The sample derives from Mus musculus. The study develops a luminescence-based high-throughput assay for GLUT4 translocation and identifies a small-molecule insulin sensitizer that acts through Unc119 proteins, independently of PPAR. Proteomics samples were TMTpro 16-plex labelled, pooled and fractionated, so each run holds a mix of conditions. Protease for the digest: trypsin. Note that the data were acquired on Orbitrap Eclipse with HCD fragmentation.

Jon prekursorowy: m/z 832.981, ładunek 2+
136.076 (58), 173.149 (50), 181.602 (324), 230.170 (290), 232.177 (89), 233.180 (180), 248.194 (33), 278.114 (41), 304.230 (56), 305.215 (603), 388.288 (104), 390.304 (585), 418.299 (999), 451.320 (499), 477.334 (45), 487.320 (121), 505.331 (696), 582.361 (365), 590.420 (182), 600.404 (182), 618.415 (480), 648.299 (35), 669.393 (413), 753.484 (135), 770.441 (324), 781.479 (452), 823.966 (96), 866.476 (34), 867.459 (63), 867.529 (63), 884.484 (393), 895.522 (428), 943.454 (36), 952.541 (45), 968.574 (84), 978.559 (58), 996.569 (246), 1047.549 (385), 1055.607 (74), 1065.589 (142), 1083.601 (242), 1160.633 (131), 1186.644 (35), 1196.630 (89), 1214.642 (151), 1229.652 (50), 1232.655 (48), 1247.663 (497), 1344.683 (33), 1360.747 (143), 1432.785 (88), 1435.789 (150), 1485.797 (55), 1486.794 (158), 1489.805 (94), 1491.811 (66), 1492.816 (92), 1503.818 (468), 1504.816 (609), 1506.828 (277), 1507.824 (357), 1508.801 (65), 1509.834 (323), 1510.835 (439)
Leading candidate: (tmtpro)-ISLYNTSMK(tmtpro) (secure)
Elemental formula: C62[13C]14H127N13[15N]4O21S
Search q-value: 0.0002
Protein match: ER lumen protein-retaining receptor 2 (Kdelr2, Q9CQM2)
Position in protein: 56-64
Observed mass: 1663.947 Da
Residues whose order the peaks leave open: none
Peak identities:
136.076 (58) = imm Y, 173.149 (50) = unknown, 181.602 (324) = unknown, 230.170 (290) = unknown, 232.177 (89) = unknown, 233.180 (180) = unknown, 248.194 (33) = unknown, 278.114 (41) = int YN, 304.230 (56) = unknown, 305.215 (603) = cleaved tag, 388.288 (104) = unknown, 390.304 (585) = a1, 418.299 (999) = b1, 451.320 (499) = y1, 477.334 (45) = a2, 487.320 (121) = b2-H2O, 505.331 (696) = b2, 582.361 (365) = y2, 590.420 (182) = a3, 600.404 (182) = b3-H2O, 618.415 (480) = b3, 648.299 (35) = unknown, 669.393 (413) = y3, 753.484 (135) = a4, 770.441 (324) = y4, 781.479 (452) = b4, 823.966 (96) = unknown, 866.476 (34) = y5-H2O, 867.459 (63) = y5-NH3, 867.529 (63) = a5, 884.484 (393) = y5, 895.522 (428) = b5, 943.454 (36) = unknown, 952.541 (45) = unknown, 968.574 (84) = a6, 978.559 (58) = b6-H2O, 996.569 (246) = b6, 1047.549 (385) = y6, 1055.607 (74) = a7, 1065.589 (142) = b7-H2O, 1083.601 (242) = b7, 1160.633 (131) = y7, 1186.644 (35) = a8, 1196.630 (89) = b8-H2O, 1214.642 (151) = b8, 1229.652 (50) = y8-H2O, 1232.655 (48) = unknown, 1247.663 (497) = y8, 1344.683 (33) = unknown, 1360.747 (143) = unknown, 1432.785 (88) = unknown, 1435.789 (150) = unknown, 1485.797 (55) = unknown, 1486.794 (158) = unknown, 1489.805 (94) = unknown, 1491.811 (66) = unknown, 1492.816 (92) = unknown, 1503.818 (468) = unknown, 1504.816 (609) = unknown, 1506.828 (277) = unknown, 1507.824 (357) = unknown, 1508.801 (65) = unknown, 1509.834 (323) = unknown, 1510.835 (439) = unknown